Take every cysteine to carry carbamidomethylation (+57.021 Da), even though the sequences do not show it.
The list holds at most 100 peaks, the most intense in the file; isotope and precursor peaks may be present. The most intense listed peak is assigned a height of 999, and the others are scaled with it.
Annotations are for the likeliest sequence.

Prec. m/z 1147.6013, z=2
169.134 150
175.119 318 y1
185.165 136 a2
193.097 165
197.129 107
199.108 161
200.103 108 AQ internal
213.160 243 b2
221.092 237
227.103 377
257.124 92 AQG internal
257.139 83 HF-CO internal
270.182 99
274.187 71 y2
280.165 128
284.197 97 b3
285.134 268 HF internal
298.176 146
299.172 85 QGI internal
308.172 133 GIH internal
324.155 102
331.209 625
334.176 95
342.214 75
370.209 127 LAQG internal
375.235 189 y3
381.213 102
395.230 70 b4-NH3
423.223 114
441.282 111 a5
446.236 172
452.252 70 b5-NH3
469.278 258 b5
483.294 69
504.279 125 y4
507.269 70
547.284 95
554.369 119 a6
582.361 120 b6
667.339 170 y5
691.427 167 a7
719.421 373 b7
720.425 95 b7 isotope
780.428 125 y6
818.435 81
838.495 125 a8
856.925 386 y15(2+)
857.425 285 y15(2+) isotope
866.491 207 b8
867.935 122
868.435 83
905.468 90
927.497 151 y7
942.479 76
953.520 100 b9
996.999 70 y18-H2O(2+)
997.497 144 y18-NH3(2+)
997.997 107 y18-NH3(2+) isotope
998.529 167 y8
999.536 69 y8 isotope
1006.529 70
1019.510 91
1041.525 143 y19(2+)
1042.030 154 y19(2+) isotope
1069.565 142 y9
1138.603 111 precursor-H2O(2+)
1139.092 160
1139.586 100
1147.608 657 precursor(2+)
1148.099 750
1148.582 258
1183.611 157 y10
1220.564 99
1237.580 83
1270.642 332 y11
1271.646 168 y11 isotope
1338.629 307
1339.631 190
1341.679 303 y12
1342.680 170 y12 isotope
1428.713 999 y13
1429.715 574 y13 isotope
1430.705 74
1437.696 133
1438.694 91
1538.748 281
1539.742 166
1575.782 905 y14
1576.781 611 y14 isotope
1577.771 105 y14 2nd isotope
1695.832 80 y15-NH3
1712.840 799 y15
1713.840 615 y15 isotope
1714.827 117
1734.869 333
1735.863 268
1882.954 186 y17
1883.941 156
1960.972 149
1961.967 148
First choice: VLAQGIHFSASNAAFLYETVR [99%]
Elemental formula: C105H160N28O30
Theoretical neutral mass: 2293.1855 Da
Intensity explained: 63%
Bond coverage: 19 of 20
Source protein: Vitellogenin-6 (vit-6, P18948)
Protein's organism: Caenorhabditis elegans
Measured neutral mass: 2293.188 Da
Order taken from the database: V1-L2

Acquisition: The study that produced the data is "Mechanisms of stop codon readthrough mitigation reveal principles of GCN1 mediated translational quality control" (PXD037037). Species in the dataset: Caenorhabditis elegans and Homo sapiens. Protease used: trypsin. The mass spectrometer used was Q Exactive HF, with HCD as the fragmentation method.